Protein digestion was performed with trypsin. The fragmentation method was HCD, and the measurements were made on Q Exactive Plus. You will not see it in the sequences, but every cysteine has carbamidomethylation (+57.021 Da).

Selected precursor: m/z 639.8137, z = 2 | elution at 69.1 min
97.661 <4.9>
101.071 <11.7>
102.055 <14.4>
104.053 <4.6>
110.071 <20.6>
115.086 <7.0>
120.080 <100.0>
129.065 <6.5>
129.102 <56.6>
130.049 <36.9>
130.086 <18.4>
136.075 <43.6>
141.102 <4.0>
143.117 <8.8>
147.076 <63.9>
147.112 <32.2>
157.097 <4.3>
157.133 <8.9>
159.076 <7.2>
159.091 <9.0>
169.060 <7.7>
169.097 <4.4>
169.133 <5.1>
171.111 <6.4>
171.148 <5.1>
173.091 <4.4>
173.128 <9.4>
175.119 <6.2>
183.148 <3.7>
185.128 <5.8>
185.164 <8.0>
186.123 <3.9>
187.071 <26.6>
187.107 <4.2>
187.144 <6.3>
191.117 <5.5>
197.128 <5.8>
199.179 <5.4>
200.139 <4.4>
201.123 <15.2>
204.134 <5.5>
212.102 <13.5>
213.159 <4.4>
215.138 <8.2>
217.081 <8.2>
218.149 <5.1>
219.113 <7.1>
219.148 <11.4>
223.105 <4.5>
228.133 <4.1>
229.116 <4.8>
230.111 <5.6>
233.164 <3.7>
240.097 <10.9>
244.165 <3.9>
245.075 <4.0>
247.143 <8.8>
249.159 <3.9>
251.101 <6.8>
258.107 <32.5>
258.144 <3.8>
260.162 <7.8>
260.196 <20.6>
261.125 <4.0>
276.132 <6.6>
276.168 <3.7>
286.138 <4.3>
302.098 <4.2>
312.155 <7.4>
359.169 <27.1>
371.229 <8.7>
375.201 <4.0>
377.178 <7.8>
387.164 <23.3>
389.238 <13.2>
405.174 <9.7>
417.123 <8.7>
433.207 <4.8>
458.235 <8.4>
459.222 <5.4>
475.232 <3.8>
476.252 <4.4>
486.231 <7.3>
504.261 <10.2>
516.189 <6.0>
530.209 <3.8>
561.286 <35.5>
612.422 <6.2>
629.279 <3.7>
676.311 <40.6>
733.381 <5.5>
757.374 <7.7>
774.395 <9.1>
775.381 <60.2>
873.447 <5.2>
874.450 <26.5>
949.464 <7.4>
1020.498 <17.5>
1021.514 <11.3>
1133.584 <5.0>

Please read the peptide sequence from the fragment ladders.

Precursor (2+) at m/z 639.8137: neutral mass 1277.613 Da.

Start at 19.018 (water plus a proton) and follow the y series from the C-terminus:
y1 147.112: +128.094 = K
y2 260.196: +113.084 = L/I
y3 389.238: +129.042 = E
y4 504.261: +115.023 = possibly D
y5 561.286: +57.025 = G
y6 676.311: +115.025 = possibly D
y7 775.381: +99.070 = V
y8 874.450: +99.069 = V
y9 1021.514: +147.064 = F
Whole peptide (MH+) minus the last y ion: 257.11 = maybe A + W, or E + Q; order not shown

With a proton (1.007) as the starting point, the b ladder from the N-terminus reads:
b(n) 187.071: +186.064 = maybe W, or A + D, or E + G; order not shown
b(n) 258.107: +71.036 = A
b(n) 405.174: +147.067 = F

Partial sequence: [gap 186.064]AFVV[gap 115.025]G[gap 115.023]ELK. I and L are not distinguished.

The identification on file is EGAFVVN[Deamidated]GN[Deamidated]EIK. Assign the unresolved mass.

186.064 = EG (calculated 186.064)
115.025 = N[Deamidated] (calculated 115.027)
115.023 = N[Deamidated] (calculated 115.027)
The whole peptide comes to 1277.614 Da, against 1277.613 measured.

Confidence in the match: firm, 99%
Annotated peaks: {"immonium F": 120.080, "y7": 775.381, "y1-18": 129.102, "y6": 676.311, "y5": 561.286, "b3": 258.107, "y1": 147.112, "b2": 187.071, "y8": 874.450, "b4-18": 387.164, "y2": 260.196, "y1-17": 130.086, "a1": 102.055, "y3": 389.238, "GA-28 internal": 101.071, "FV-28 internal": 219.148, "y9": 1021.514, "b3-18": 240.097, "y4": 504.261, "b4": 405.174, "FV internal": 247.143, "y3-18": 371.229, "N[Deamidated]GN[Deamidated]E internal": 417.123, "N[Deamidated]E-28 internal": 217.081, "a4": 377.178, "b2-18": 169.060, "y7-18": 757.374, "b5-18": 486.231, "a2": 159.076, "AF internal": 219.113, "GAF internal": 276.132, "GA internal": 129.065, "a3": 230.111, "AF-28 internal": 191.117, "GN[Deamidated]E internal": 302.098, "GAFV internal": 375.201, "N[Deamidated]E internal": 245.075}